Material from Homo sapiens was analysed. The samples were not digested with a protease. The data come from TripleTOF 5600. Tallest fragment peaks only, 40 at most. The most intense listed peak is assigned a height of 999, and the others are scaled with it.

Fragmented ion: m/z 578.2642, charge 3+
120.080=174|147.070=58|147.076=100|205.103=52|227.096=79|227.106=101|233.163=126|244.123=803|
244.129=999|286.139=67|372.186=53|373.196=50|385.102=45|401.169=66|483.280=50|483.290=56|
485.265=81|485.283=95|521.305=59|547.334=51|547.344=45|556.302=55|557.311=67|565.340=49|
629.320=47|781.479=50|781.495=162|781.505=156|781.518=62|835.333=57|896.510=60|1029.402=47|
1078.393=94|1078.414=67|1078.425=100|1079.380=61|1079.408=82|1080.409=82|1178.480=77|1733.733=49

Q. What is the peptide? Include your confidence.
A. {"GDIDNDGFEDVAIGAPQ": 0.99}

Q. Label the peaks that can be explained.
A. 120.080 -> immonium F; 147.076 -> y1; 227.106 -> y2-17; 244.129 -> y2; 286.139 -> b3; 372.186 -> y4; 401.169 -> b4; 485.265 -> y5; 556.302 -> y6; 1078.393 -> b10; 1079.380 -> b10 isotope

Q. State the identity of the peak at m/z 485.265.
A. m/z 485.265 = y5; the last 5 residues (IGAPQ), charge 1+.

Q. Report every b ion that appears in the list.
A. b3, b4 and b10.

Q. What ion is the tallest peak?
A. m/z 244.129, ion y2, the last 2 residues (PQ), charge 1+.

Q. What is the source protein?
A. Integrin alpha-4 (ITGA4, P13612), residues 376 to 392.